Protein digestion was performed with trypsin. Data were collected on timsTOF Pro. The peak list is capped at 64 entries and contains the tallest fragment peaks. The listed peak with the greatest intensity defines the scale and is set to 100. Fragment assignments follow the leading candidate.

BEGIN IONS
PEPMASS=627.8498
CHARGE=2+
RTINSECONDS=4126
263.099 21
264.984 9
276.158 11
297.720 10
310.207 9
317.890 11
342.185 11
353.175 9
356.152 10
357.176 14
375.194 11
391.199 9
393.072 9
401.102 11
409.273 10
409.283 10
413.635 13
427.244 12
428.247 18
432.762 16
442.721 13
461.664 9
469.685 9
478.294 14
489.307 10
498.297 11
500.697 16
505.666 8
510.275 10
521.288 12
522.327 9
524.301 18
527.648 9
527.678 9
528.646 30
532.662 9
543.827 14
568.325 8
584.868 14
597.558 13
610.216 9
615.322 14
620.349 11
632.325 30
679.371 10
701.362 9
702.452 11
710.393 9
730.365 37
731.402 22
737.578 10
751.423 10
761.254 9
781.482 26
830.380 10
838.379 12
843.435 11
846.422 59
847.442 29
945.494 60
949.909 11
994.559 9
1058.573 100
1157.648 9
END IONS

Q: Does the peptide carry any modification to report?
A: Modifications to report: none.

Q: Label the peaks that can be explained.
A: 310.21: b3; 357.18: internal LQD; 391.20: y3; 409.28: b4; 521.29: y9-NH3++; 524.30: b5; 615.32: y5-NH3; 632.33: y5; 731.40: y6; 846.42: y7; 945.49: y8; 1058.57: y9; 1157.65: y10

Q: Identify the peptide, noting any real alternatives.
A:
1. PVLVDVLQDTR (prob. 0.99)

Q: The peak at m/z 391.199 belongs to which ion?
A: m/z 391.199 is identified as y3, representing the last 3 residues (DTR), charge 1+.

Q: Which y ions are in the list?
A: y3, y5, y6, y7, y8, y9 and y10.

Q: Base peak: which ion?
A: The ion y9 accounts for m/z 1058.573: the last 9 residues (LVDVLQDTR), charge 1+.

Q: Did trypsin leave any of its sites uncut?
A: Zero.